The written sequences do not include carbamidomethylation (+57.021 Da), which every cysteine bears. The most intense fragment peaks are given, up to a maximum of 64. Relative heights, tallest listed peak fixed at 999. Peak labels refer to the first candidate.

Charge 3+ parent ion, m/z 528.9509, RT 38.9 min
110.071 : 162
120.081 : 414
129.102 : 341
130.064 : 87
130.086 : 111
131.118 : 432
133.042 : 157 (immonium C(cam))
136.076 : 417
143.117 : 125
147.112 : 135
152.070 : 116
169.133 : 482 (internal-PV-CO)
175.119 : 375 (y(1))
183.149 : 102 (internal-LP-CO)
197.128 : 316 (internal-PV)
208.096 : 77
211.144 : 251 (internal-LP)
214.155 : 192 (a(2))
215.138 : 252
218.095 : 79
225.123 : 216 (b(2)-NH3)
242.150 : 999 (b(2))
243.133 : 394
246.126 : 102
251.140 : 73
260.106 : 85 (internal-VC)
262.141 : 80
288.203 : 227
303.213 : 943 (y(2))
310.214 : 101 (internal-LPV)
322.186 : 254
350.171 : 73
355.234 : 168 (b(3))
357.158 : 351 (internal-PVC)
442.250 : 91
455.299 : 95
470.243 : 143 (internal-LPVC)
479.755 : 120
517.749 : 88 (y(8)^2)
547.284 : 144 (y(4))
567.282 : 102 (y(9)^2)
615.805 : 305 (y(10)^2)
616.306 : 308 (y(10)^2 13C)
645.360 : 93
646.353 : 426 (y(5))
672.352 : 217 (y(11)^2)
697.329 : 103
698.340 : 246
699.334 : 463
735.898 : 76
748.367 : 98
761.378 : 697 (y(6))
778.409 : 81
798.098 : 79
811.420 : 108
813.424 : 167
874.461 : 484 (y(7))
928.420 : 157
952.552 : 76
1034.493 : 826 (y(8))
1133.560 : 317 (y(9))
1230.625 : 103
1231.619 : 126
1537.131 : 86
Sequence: LQLPVCIDVEDKR
How sure: almost certain, 99%
PTMs: only the fixed ones
Calculated monoisotopic mass: 1583.8341 Da
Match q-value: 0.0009
Organism: Pseudoramibacter alactolyticus
Order not fixed by the main ion series: L1-Q2, E10-D11

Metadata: The study's record names Anaerostipes caccae and Pseudoramibacter alactolyticus. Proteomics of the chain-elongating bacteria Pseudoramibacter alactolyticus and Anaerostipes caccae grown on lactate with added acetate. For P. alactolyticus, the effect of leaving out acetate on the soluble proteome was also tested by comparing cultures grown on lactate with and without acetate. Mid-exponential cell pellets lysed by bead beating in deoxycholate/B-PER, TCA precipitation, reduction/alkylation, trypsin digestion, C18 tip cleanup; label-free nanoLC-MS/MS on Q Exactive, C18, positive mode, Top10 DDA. The sample: material: cells; time: mid-exponential phase. Peptides were generated by digestion with trypsin. Acquisition details: instrument Q Exactive, fragmentation HCD.